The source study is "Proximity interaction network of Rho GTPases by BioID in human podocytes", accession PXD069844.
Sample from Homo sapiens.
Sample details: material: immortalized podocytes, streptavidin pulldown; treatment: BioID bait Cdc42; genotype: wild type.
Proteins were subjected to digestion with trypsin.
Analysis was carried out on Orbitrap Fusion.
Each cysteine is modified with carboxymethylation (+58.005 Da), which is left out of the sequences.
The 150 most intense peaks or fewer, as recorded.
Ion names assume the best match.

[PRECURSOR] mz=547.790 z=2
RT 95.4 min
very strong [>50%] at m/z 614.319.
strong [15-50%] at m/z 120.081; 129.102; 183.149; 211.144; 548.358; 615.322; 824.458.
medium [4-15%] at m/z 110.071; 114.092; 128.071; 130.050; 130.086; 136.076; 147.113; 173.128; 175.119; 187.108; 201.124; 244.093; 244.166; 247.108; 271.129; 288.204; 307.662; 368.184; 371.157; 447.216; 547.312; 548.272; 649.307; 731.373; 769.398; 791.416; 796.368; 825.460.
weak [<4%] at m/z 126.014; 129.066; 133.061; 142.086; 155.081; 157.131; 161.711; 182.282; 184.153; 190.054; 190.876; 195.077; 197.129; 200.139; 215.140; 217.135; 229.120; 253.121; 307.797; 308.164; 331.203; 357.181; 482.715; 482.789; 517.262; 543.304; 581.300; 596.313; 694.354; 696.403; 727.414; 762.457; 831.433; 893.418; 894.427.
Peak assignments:
147.113 → y1 +K
244.166 → y2 +P
331.203 → y3 +S
517.262 → y5 +GE
614.319 → y6 +P
307.662 → y6^2
727.414 → y7 +I
824.458 → y8 +P
142.086 → b1 +(+27.99)-I
271.129 → b2 +E
368.184 → b3 +P
129.102 → y1-H2O
130.086 → y1-NH3
596.313 → y6-H2O
253.121 → b2-H2O
114.092 → a1
155.081 → int PG
183.149 → int PI-CO
211.144 → int PI
371.157 → int PGES
184.153 → int PI-CO M+1
308.164 → y6^2 M+1
615.322 → y6 M+1
825.460 → y8 M+1
Rank 1: (+27.99)-IEPIPGESPK
ID confidence: 0.90
Formula: C49H79N11O17 | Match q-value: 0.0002 | Taxon: Homo sapiens | Neutral mass: 1093.565 Da